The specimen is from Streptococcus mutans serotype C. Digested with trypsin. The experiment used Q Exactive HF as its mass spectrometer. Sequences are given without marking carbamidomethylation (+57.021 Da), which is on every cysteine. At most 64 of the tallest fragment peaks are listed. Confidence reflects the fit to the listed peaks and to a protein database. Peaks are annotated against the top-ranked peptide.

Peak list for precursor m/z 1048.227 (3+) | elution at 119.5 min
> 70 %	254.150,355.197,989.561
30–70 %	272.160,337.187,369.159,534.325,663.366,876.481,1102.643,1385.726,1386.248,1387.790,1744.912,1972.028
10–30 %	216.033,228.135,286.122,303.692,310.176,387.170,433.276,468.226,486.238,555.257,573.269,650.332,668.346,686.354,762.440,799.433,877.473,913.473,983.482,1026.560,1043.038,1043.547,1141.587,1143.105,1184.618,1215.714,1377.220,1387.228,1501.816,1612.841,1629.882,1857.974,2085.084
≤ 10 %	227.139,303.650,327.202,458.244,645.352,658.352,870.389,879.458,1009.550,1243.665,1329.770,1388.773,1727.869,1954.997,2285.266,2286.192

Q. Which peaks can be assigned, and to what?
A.
433.28 → y4
534.33 → y5 +T
663.37 → y6 +E
762.44 → y7 +V
876.48 → y8 +N
989.56 → y9 +L
1102.64 → y10 +L
1215.71 → y11 +L
1329.77 → y12 +N
1501.82 → y14 +DG
1629.88 → y15 +Q
1744.91 → y16 +D
1857.97 → y17 +I
1972.03 → y18 +N
2085.08 → y19 +L
2285.27 → y21 +SL
1143.11 → y21²⁺
1385.73 → y26²⁺
272.16 → b3 +GLT
645.35 → y6-H2O
1612.84 → y15-NH3
1727.87 → y16-NH3
1955.00 → y18-NH3
1377.22 → y26-NH3²⁺
254.15 → b3-H2O
355.20 → b4-H2O
228.14 → internal LN
286.12 → internal PGM
327.20 → internal LNV
387.17 → internal TPGM
486.24 → internal PGMTV
573.27 → internal PGMTVS

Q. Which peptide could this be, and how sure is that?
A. GLTTPGMTVSLLNIDQDGNLLLNVETGTKK [99%]

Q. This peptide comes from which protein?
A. DUF6287 domain-containing protein (Q53UB4), residues 111 to 140 (not unique: other genes encoding it, 1).

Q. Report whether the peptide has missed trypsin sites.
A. Cleavage was missed after K29, for a total of 1.